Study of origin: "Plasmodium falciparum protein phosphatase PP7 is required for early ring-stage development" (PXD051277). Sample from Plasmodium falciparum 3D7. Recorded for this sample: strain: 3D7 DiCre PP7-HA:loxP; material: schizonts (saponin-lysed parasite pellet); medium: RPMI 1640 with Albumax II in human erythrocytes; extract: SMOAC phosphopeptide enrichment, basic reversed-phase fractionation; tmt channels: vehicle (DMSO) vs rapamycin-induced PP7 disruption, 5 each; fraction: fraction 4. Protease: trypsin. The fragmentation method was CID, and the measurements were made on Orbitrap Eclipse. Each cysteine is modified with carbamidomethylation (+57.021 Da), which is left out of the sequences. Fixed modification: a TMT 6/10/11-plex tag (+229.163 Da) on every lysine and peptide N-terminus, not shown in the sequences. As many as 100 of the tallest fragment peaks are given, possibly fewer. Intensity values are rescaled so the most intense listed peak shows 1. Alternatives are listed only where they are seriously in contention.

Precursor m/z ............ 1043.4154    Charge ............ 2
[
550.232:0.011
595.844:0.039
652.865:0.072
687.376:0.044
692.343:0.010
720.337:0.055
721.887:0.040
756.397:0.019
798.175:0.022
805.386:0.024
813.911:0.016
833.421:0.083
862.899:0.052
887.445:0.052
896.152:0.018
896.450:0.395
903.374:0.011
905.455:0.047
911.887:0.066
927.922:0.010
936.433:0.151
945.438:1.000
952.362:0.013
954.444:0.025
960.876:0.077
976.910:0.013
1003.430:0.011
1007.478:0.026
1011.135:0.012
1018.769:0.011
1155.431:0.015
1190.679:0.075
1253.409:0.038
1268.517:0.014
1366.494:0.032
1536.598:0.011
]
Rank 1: CCGIIKNS[+79.9663]S[+79.9663]S[+79.9663]DF
Match confidence: confident, 99%
Mods: phosphorylation on S8, phosphorylation on S9 and phosphorylation on S10
Molecular formula: C72[13C]8H133N18[15N]2O34P3S2
Calculated monoisotopic mass: 2084.8156 Da
Mass error: +0.3 ppm
Share of listed intensity explained: 27%
Taxon: Plasmodium falciparum
Residues whose order the peaks leave open: C1-C2, G3-I4, S8-D11
Fragment assignments: 550.23 is b2; 595.84 is b6^2; 652.87 is b7^2; 687.38 is b8-98^2; 692.34 is a4; 720.34 is b4; 798.18 is y6-98; 833.42 is b5; 896.15 is y6; 911.89 is b11-98^2; 952.36 is b11-17^2; 960.88 is b11^2; 1155.43 is y7-98; 1190.68 is b6; 1253.41 is y7; 1268.52 is y8-98; 1366.49 is y8; 1536.60 is y10